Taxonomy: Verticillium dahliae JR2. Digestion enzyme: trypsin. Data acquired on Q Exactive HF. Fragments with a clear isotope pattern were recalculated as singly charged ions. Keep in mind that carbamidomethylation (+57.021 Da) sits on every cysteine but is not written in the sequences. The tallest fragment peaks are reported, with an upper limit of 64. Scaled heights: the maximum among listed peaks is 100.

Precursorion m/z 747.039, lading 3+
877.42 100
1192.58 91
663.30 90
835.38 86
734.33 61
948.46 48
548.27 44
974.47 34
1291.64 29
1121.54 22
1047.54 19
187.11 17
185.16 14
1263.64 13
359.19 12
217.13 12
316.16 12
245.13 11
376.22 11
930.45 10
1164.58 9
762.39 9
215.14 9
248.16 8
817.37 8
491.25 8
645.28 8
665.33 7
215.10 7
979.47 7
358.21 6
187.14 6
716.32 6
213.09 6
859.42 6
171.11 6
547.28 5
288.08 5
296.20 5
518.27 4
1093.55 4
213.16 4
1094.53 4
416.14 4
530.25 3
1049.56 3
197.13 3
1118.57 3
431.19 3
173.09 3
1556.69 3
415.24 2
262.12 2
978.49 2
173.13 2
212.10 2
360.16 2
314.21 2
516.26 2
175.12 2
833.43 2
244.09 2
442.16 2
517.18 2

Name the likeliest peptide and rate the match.
#1 DVFRFPDPFAVITAN[Deamidated]GDQTK: 99%

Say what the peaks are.
y2: 248.16
y3: 376.22
y4: 491.25
y5: 548.27
y6: 663.30
y7: 734.33
y8: 835.38
y9: 948.46
y10: 1047.54
y11: 1118.57
b2: 215.10
b4: 518.27
b6: 762.39
b7: 877.42
b8: 974.47
b9: 1121.54
b10: 1192.58
b11: 1291.64
y3-H2O: 358.21
y3-NH3: 359.19
y5-H2O: 530.25
y6-H2O: 645.28
y7-H2O: 716.32
y8-H2O: 817.37
y9-H2O: 930.45
a2: 187.11
a9: 1093.55
a10: 1164.58
int. AV: 171.11
int. TA: 173.09
int. VI-CO: 185.16
int. IT-CO: 187.14
int. IT-H2O: 197.13
int. PD: 213.09
int. VI: 213.16
int. IT: 215.14
int. FP-CO: 217.13
int. DQ: 244.09
int. FP: 245.13
int. N[Deamidated]GD: 288.08
int. VIT-H2O: 296.20
int. VIT: 314.21
int. PFA: 316.16
int. FPD: 360.16
int. PFAV: 415.24
int. N[Deamidated]GDQ: 416.14
int. DPFA: 431.19
int. RFPD: 516.26

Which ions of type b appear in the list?
b2, b4, b6, b7, b8, b9, b10 and b11.

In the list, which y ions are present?
y2, y3, y4, y5, y6, y7, y8, y9, y10 and y11.

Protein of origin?
E3 ubiquitin-protein ligase (BJF96_g7077, A0A2J8E5W7), residues 31 to 50.